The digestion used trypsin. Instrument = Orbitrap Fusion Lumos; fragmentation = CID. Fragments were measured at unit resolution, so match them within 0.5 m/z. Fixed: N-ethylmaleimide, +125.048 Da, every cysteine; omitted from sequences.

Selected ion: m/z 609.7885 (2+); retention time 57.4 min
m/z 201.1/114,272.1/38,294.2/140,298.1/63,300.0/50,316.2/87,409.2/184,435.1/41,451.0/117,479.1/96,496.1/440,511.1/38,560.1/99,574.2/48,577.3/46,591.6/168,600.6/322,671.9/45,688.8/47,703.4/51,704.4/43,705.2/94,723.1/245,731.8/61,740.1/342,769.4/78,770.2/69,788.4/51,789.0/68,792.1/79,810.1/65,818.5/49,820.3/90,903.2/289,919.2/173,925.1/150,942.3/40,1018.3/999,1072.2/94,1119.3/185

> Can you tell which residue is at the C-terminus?
K, that is, lysine.

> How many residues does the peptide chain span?
10 residues.

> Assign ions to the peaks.
201.1 is b2; 294.2 is y2; 298.1 is b3-H2O; 316.2 is b3; 409.2 is y3; 451.0 is a4; 479.1 is b4; 496.1 is y4; 560.1 is y9^2; 600.6 is p-H2O^2; 705.2 is b6-H2O; 723.1 is b6; 740.1 is y6; 792.1 is b7-H2O; 810.1 is b7; 903.2 is y7; 925.1 is b8; 1018.3 is y8; 1072.2 is b9; 1119.3 is y9

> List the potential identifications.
{"VTDYMLSDFK": "99%"}

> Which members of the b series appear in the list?
b2, b3, b4, b6, b7, b8 and b9.

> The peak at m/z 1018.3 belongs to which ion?
The peak at m/z 1018.3 is y8: the last 8 residues (DYMLSDFK), charge 1+.

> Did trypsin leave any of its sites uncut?
None present.

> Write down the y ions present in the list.
y2, y3, y4, y6, y7, y8 and y9.